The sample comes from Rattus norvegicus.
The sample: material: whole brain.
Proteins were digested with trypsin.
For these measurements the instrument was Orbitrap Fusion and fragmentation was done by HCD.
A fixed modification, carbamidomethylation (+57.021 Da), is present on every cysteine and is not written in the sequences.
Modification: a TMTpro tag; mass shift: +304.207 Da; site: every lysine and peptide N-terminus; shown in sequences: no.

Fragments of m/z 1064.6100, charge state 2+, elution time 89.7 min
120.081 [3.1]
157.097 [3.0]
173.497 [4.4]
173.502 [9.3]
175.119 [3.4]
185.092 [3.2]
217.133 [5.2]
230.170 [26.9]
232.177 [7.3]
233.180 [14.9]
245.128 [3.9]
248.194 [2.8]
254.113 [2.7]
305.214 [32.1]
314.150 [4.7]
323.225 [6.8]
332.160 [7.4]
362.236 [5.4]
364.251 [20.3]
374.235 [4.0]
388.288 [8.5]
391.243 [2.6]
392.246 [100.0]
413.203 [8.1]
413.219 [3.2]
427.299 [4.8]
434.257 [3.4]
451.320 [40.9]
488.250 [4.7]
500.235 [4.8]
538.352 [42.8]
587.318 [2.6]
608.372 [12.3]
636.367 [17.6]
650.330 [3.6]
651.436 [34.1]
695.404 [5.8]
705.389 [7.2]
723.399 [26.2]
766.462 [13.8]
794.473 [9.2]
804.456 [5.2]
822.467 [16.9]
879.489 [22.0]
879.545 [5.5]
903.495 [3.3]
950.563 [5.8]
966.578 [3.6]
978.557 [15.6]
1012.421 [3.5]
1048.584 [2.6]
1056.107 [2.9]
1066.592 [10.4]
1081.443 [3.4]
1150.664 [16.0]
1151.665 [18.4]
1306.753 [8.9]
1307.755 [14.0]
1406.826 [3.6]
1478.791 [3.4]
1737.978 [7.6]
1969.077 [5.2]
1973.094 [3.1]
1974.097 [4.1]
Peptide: SPFSVGVSPSLDLSK (99%)
Formula: C84[13C]14H160N18[15N]4O29
Calculated mass: 2127.2073 Da
Mass error: -0.9 ppm
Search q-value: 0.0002
Taxon: Rattus norvegicus
Precursor neutral mass: 2127.205 Da
Assignments:
120.081 [3.1] (imm(F))
157.097 [3.0] (int(VG))
173.497 [4.4] (?)
173.502 [9.3] (?)
175.119 [3.4] (?)
185.092 [3.2] (int(SP))
217.133 [5.2] (int(PF-CO))
230.170 [26.9] (?)
232.177 [7.3] (?)
233.180 [14.9] (?)
245.128 [3.9] (int(PF))
248.194 [2.8] (?)
254.113 [2.7] (?)
305.214 [32.1] (intact tag)
314.150 [4.7] (int(PFS-H2O))
323.225 [6.8] (?)
332.160 [7.4] (int(PFS))
362.236 [5.4] (?)
364.251 [20.3] (a1)
374.235 [4.0] (?)
388.288 [8.5] (?)
391.243 [2.6] (?)
392.246 [100.0] (b1)
413.203 [8.1] (int(PSLD))
413.219 [3.2] (?)
427.299 [4.8] (?)
434.257 [3.4] (?)
451.320 [40.9] (y1)
488.250 [4.7] (int(PFSVG))
500.235 [4.8] (?)
538.352 [42.8] (y2)
587.318 [2.6] (int(PFSVGV))
608.372 [12.3] (a3)
636.367 [17.6] (b3)
650.330 [3.6] (?)
651.436 [34.1] (y3)
695.404 [5.8] (a4)
705.389 [7.2] (b4-H2O)
723.399 [26.2] (b4)
766.462 [13.8] (y4)
794.473 [9.2] (a5)
804.456 [5.2] (b5-H2O)
822.467 [16.9] (b5)
879.489 [22.0] (b6)
879.545 [5.5] (y5)
903.495 [3.3] (?)
950.563 [5.8] (a7)
966.578 [3.6] (y6)
978.557 [15.6] (b7)
1012.421 [3.5] (?)
1048.584 [2.6] (?)
1056.107 [2.9] (p-NH3^2+)
1066.592 [10.4] (?)
1081.443 [3.4] (?)
1150.664 [16.0] (y8)
1151.665 [18.4] (y8 iso1)
1306.753 [8.9] (y10)
1307.755 [14.0] (y10 iso1)
1406.826 [3.6] (?)
1478.791 [3.4] (?)
1737.978 [7.6] (?)
1969.077 [5.2] (?)
1973.094 [3.1] (?)
1974.097 [4.1] (?)